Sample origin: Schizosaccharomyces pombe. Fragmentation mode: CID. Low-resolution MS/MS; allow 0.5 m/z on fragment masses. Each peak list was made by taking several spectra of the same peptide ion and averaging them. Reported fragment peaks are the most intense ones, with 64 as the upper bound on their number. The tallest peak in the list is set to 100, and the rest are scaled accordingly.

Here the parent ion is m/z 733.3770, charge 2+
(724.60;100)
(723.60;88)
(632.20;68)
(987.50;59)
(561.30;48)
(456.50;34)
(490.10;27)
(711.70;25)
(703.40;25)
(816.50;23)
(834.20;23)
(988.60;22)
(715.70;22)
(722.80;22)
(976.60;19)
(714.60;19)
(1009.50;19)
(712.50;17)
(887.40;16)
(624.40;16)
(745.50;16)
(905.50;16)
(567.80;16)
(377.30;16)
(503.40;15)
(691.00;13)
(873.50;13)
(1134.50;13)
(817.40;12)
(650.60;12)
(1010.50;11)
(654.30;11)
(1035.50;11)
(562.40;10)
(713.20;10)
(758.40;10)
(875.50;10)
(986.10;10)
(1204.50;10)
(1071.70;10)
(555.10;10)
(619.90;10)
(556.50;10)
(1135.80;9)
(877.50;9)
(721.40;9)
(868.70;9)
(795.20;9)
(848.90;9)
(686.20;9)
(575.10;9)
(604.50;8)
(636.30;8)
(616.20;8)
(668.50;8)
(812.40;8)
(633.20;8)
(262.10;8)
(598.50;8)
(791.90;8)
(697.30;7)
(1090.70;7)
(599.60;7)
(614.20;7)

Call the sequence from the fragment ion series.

The precursor ion at m/z 733.3770 carries charge 2+, so its neutral mass is 1464.739 Da.

Reading the y ions from the C-terminus, with water plus a proton (19.018) as the start:
y2 262.10: +243.08 = perhaps D + K/Q, or E + N, or G + W, or R + S (order unknown)
y3 377.30: +115.20 = D
y4 490.10: +112.80 = L/I
y5 561.30: +71.20 = A
y6 632.20: +70.90 = A
y7 745.50: +113.30 = L/I
y8 816.50: +71.00 = A
y9 873.50: +57.00 = G
y 987.50: +114.00 = a mass that would fit N, or G + G
y 1134.50: +147.00 = F
The last y ion falls 331.25 short of MH+, which corresponds to an unassigned stretch

Start at 1.007 (a proton) and follow the b series from the N-terminus:
b 721.40: +720.39 = an unassigned stretch
b 905.50: +184.10 = perhaps A + L/I, or P + S (order unknown)
b 976.60: +71.10 = A
b 1204.50: +227.90 = perhaps D + L/I, or E + V, or M + P, or N + N (order unknown)
What is left from the last b ion to MH+ less water: 243.24 = perhaps D + K/Q, or E + N, or G + W, or R + S (order unknown)

Combined: [331.25]F[114.00]GALAALD[243.08]. These steps give only the mass of each gap. Any L could be I.

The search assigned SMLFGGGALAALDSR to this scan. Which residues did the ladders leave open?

SML accounts for the 331.25 gap (calc. 331.157).
GG accounts for the 114.00 gap (calc. 114.043).
SR accounts for the 243.08 gap (calc. 243.133).
The peptide's calculated mass is 1464.739 Da.

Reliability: 0.99
Peak identities: prec-18^2 724.60, y6 632.20, y11 987.50, y5 561.30, y4 490.10, b8-18 703.40, y8 816.50, y11 iso1 988.60, b11 976.60, b10-18 887.40, y13^2 624.40, y7 745.50, b10 905.50, y12^2 567.80, y3 377.30, y9 873.50, y12 1134.50, y8 iso1 817.40, y5 iso1 562.40, b13 1204.50, b12-18 1071.70, b8 721.40, y6 iso1 633.20, y2 262.10, y6-18 614.20